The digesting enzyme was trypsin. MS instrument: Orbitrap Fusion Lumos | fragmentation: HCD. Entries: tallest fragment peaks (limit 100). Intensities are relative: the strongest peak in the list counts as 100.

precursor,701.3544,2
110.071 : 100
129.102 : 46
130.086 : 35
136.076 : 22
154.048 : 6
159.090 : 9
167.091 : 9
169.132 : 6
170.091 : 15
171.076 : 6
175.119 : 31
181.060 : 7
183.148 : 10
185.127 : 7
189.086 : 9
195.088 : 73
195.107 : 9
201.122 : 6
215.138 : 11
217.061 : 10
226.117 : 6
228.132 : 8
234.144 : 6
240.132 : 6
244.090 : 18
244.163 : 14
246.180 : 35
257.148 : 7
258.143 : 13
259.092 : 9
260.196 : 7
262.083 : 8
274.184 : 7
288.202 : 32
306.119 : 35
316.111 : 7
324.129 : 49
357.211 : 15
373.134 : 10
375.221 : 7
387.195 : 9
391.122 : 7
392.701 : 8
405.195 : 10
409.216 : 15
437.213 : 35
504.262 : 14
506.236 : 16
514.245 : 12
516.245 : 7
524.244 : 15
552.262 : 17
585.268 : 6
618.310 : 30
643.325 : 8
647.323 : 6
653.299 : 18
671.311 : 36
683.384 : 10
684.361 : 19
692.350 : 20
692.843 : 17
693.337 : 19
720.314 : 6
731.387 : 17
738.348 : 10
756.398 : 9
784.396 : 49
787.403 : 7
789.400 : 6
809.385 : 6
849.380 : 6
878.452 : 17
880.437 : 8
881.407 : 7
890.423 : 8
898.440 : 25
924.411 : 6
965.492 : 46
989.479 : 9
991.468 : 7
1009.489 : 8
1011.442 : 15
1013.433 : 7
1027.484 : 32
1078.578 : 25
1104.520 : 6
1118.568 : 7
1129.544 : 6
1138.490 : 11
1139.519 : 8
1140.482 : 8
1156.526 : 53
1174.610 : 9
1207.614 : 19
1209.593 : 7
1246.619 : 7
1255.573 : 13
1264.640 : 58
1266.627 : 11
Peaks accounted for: 110.071: imm(H), 129.102: y1-18, 130.086: y1-17, 167.091: a2, 195.088: b2, 201.122: IS internal, 228.132: LN internal, 244.090: NE internal, 246.180: y2, 259.092: EE internal, 306.119: b3-18, 324.129: b3, 357.211: y3-18, 373.134: NEE internal, 375.221: y3, 392.701: b7(2+), 409.216: a4, 437.213: b4, 504.262: y4, 506.236: b5-18, 514.245: b9(2+), 524.244: b5, 618.310: y5, 653.299: b6-18, 671.311: b6, 692.350: precursor-18(2+), 692.843: precursor-17(2+), 731.387: y6, 756.398: a7, 784.396: b7, 878.452: y7, 880.437: b8-18, 881.407: b8-17, 898.440: b8, 965.492: y8, 1027.484: b9, 1078.578: y9, 1156.526: b10, 1207.614: y10, 1246.619: y11-18, 1255.573: b11, 1264.640: y11
Top hit: HGEISFLNEEVK
Reliability: almost certain
Molecular formula: C62H96N16O21
Precursor mass error: +0.5 ppm
Intensity explained: 66%
Backbone bonds with an ion: 11 of 11
Order taken from the database: none
Further peaks fit a co-eluting peptide: M[Oxidation]NESDAWFEEK/2 at m/z 701.28, with 262.083: b2, 405.195: y3, 552.262: y4, 738.348: y5, 809.385: y6, 924.411: y7, 1011.442: y8, 1140.482: y9